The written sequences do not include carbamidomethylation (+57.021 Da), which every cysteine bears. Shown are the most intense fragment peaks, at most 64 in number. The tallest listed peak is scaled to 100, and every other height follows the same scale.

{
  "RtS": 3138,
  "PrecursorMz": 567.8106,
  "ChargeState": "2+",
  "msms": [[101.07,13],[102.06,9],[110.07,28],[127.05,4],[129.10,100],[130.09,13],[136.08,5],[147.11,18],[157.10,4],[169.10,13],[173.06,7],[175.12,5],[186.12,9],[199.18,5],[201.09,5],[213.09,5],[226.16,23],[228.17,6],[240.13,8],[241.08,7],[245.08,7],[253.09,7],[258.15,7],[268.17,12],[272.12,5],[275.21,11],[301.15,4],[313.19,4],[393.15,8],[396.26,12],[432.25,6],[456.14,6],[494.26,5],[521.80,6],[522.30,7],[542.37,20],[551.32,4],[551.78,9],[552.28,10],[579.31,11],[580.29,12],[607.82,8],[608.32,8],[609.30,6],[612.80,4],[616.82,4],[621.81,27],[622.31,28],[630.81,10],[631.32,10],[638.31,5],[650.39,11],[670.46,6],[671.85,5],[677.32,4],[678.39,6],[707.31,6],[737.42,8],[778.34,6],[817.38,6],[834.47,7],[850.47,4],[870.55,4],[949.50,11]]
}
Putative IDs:
1) GKDGVVFGVEK: 99%
Mods: none | Theoretical neutral mass: 1133.6081 Da | Mass error: -1.3 ppm | Matched intensity: 33% | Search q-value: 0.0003 | From protein: Proteasome subunit alpha type (DPMN_084568, A0A9D3YB09) | Position in protein: 42-52 | Stretches of unproven order: G1-K2, G4-V5, G8-E10
Peak labels: 102.06 imm(E); 129.10 y1-H2O+; 130.09 y1-NH3+; 147.11 y1+; 169.10 b2-NH3+; 186.12 b2+; 258.15 y2-H2O+; 301.15 b3+; 432.25 y4+; 579.31 y5+; 678.39 y6+; 834.47 y8+; 949.50 y9+

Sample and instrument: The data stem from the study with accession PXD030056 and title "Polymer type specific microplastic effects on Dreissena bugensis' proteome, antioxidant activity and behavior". Organism(s): Dreissena rostriformis bugensis. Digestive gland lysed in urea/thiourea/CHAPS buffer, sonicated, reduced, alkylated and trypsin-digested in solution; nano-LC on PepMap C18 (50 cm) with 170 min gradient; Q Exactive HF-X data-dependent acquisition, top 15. Experimental condition: material: digestive gland. The digestion used trypsin. These spectra were measured on Q Exactive HF-X.